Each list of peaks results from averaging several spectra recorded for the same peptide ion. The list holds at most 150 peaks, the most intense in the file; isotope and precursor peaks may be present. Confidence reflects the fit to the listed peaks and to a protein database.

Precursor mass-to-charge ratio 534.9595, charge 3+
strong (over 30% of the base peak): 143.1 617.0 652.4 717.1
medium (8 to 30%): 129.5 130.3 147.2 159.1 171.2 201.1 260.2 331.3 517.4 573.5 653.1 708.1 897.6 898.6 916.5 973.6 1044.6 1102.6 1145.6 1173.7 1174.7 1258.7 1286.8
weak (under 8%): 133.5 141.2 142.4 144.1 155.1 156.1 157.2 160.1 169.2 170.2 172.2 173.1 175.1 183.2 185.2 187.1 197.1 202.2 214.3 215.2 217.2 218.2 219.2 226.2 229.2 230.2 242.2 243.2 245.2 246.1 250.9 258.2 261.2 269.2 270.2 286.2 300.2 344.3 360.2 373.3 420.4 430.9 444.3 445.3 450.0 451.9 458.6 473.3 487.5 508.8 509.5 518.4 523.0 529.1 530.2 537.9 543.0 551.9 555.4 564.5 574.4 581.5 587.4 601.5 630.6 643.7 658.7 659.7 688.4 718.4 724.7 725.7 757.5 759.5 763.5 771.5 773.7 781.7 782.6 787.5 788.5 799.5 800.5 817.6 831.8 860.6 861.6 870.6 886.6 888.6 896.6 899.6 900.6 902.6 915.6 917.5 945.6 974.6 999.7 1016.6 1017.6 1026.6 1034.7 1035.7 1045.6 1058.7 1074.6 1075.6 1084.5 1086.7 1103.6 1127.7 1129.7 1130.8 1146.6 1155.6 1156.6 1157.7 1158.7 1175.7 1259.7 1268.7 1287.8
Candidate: GLEASERPFVWAIK
P(correct): 99%
Alternatives: none
Mods: none
Chemical formula: C75H115N19O20
Theoretical neutral mass: 1601.8566 Da
Cleavages seen: 10 of 13
Ions assigned:
- 143.1: a2
- 147.2: y1
- 159.1: imm(W)
- 171.2: b2
- 242.2: y2-H2O
- 243.2: y2-NH3
- 260.2: y2
- 300.2: b3
- 331.3: y3
- 508.8: y8++
- 517.4: y4
- 518.4: y4 iso1
- 573.5: y9++
- 587.4: b6
- 617.0: y10++
- 652.4: y11++
- 708.1: y12-H2O++
- 717.1: y12++
- 860.6: y7
- 861.6: y7 iso1
- 1016.6: y8
- 1017.6: y8 iso1
- 1086.7: b10
- 1145.6: y9
- 1146.6: y9 iso1
- 1286.8: y11-NH3
- 1287.8: y11-NH3 iso1

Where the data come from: The biological material was derived from Zea mays. Tandem mass spectra were obtained by HCD. Fragment masses are of low resolution, good to about 0.5 m/z.